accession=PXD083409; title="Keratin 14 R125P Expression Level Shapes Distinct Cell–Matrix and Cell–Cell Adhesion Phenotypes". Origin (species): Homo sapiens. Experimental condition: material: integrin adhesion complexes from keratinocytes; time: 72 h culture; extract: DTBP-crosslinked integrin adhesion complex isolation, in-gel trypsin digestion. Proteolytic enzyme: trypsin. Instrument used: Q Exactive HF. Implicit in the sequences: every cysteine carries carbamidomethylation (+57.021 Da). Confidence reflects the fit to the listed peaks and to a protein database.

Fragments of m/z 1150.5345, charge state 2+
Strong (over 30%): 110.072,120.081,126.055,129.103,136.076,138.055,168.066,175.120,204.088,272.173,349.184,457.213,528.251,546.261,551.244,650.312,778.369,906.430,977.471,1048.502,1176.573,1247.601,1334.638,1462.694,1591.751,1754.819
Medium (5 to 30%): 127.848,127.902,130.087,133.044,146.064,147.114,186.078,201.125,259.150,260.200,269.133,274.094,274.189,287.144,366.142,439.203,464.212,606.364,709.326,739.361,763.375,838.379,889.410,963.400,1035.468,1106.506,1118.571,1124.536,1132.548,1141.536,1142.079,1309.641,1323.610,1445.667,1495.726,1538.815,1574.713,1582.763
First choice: (+26)-M(ox)LSTAYEQSAQAAQQVSDSSR
Confidence in the match: 0.75
Close rivals: anything else, 0.25
Measured neutral mass: 2299.054 Da
Peak assignments: 175.120 = y1, 1334.638 = y13, 528.251 = b5-18, 1048.502 = y10, 551.244 = y5, 1462.694 = y14, 1247.601 = y12, 977.471 = y9, 1176.573 = y11, 906.430 = y8, 1754.819 = y16, 1591.751 = y15, 136.076 = immonium Y, 457.213 = b4-18, 546.261 = b5, 349.184 = y3, 778.369 = y7, 650.312 = y6, 259.150 = a2, 287.144 = b2, 838.379 = b7, 146.064 = a1, 1445.667 = y14-17, 1323.610 = b12, 269.133 = b2-18, 464.212 = y4, 1141.536 = prec-18(2+), 889.410 = y8-17, 709.326 = b6, 1574.713 = y15-17, 201.125 = int. LS